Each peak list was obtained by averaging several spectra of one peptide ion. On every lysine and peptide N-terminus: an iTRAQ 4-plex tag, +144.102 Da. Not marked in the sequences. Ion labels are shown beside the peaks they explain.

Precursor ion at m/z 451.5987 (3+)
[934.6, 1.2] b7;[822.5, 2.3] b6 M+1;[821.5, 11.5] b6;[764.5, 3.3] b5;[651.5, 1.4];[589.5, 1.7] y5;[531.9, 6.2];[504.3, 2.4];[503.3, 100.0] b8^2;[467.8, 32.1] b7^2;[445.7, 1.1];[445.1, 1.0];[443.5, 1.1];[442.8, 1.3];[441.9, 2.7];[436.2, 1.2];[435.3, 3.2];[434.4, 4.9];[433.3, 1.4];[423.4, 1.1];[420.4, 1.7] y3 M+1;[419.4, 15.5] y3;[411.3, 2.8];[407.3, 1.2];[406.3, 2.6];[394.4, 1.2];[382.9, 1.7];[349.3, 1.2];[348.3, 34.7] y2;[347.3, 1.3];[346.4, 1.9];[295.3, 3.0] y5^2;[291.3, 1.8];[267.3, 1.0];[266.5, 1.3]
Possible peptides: {"FFDPLGLAGK": 0.99}
Mods: only the fixed ones
Cleavages seen: 4 of 9
Order not fixed by the main ion series: F1-L5, G9-K10

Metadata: Material from Arabidopsis thaliana was analysed. The fragmentation method was CID. Expect fragment mass errors of up to 0.5 m/z.